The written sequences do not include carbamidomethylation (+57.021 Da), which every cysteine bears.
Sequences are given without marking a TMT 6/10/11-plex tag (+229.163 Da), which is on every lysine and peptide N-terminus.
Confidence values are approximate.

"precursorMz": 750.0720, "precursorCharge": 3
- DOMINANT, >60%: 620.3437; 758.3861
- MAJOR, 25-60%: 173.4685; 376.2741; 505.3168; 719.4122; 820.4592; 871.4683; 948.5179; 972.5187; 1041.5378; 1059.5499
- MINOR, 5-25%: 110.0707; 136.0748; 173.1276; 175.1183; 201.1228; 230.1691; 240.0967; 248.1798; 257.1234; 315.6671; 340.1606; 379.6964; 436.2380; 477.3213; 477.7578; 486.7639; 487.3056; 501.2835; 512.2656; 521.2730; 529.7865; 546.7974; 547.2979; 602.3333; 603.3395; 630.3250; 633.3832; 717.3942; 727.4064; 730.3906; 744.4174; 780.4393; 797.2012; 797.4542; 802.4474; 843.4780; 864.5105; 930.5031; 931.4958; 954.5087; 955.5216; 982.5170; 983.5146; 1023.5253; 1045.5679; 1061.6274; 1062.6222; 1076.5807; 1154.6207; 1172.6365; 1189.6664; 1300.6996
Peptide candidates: {"AAEEQITSLQQTVDEK": "99%"}
Molecular formula: C90[13C]8H164N22[15N]2O35
Theoretical neutral mass: 2247.2000 Da
Precursor mass error: -2.6 ppm
Explained intensity: 67%
Bond coverage: 13 of 15
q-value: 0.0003
Species: Chaetomium thermophilum
Residues the ladder does not order: A1-E3
Interpreted peaks:
173.1276,int(SL-CO)
201.1228,int(SL)
230.1691,intact tag
257.1234,int(QQ)
376.2741,y1
487.3056,y2-H2O
501.2835,b3
505.3168,y2
529.7865,y7-H2O++
602.3333,y3-H2O
620.3437,y3
630.3250,b4
719.4122,y4
730.3906,a5
758.3861,b5
802.4474,y5-H2O
820.4592,y5
843.4780,a6
871.4683,b6
930.5031,y6-H2O
931.4958,y6-NH3
948.5179,y6
954.5087,b7-H2O
972.5187,b7
1041.5378,b8-H2O
1059.5499,b8
1076.5807,y7
1154.6207,b9-H2O
1172.6365,b9
1189.6664,y8
1300.6996,b10

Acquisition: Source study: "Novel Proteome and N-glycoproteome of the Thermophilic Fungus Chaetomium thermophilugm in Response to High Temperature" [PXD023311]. This one is from Thermochaetoides thermophila. Conditions of this sample: strain: CGMCC 3.17990; material: mycelium; medium: CCM medium; time: 3 days growth; temperature: 30, 50 and 55 °C mixed in one TMT set; fraction: 6. Proteolysis: trypsin. Which instrument and fragmentation? Q Exactive Plus and HCD.